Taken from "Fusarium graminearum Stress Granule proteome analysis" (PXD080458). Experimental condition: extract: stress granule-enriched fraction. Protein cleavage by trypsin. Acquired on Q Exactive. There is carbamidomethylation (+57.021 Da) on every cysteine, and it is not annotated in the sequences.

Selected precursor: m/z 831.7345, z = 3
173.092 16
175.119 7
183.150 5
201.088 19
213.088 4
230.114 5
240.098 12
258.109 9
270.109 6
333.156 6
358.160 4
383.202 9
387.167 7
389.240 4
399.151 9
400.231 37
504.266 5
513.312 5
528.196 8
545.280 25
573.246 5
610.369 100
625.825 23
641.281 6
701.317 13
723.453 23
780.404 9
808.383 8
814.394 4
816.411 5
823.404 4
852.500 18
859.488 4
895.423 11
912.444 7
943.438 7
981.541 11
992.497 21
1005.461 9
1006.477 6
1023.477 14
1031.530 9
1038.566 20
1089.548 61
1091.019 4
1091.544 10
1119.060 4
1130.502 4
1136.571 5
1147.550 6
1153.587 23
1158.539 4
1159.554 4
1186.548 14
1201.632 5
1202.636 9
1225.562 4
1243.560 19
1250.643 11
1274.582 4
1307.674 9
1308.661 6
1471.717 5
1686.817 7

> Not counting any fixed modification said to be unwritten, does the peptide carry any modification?
Yes. Modification(s): deamidation on N13.

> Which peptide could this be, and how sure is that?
{"AEIDELHSQYGPN[+0.9840]GEELPLPQR": "99%"}

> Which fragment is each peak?
mz,ion
610.369,y5
400.231,y3
1153.587,y10
625.825,y11 2+
723.453,y6
1038.566,y9
201.088,b2
1243.560,b11
852.500,y7
173.092,a2
1186.548,b10
1023.477,b9
1250.643,y11
981.541,y8
895.423,b8
399.151,internal PN[+0.9840]GE
383.202,y3-NH3
1307.674,y12
1005.461,b9-H2O
808.383,b7
528.196,internal PN[+0.9840]GEE
175.119,y1
270.109,internal GPN[+0.9840]
641.281,internal PN[+0.9840]GEEL
1136.571,y10-NH3
513.312,y4
1158.539,a10
213.088,internal PN[+0.9840]
358.160,internal EID
1225.562,b11-H2O

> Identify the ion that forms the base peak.
The peak at m/z 610.369 comes from y5, that is, the last 5 residues (PLPQR), charge 1+.